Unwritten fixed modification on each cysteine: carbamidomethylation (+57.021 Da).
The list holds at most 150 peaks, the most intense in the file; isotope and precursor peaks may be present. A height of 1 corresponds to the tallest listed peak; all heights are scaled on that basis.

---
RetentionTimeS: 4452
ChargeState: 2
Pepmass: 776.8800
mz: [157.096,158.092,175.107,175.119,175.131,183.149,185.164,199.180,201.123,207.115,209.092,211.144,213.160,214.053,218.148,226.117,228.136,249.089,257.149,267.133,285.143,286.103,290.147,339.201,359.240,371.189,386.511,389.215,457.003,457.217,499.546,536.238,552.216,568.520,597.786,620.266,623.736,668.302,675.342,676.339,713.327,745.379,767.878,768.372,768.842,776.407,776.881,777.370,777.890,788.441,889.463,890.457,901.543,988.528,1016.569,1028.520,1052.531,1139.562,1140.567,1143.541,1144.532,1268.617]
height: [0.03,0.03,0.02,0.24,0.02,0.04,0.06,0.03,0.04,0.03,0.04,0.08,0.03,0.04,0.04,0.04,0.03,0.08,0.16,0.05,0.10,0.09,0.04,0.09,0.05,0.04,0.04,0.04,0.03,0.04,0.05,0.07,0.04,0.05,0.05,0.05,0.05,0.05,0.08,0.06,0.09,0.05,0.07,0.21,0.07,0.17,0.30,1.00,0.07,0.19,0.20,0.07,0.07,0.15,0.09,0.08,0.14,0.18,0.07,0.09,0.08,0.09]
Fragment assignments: y_1 175.119, y_3 359.240, y_6 675.342, y_7 788.441, y_8 889.463, y_9 1052.531, y_10 1139.562, y_11 1268.617, b_2 285.143, y_1-NH3 158.092, b_2-H2O 267.133, a_2 257.149, precursor-H2O 2+ 767.878, precursor-NH3 2+ 768.372, precursor 2+ 776.881, int(LN) 228.136, y_10 isotope 1140.567
Top candidate: [+42.0106]-LEESYTLNSDLAR
Reliability: 99%
PTMs: acetylation on the N-terminus; Calculated mass: 1551.7417 Da; Precursor error: +2.4 ppm; Order not shown by the fragments: L1-E2, N8-D10, L11-A12

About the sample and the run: Sample source (organism): Homo sapiens. Digest: trypsin. The method of fragmentation was HCD.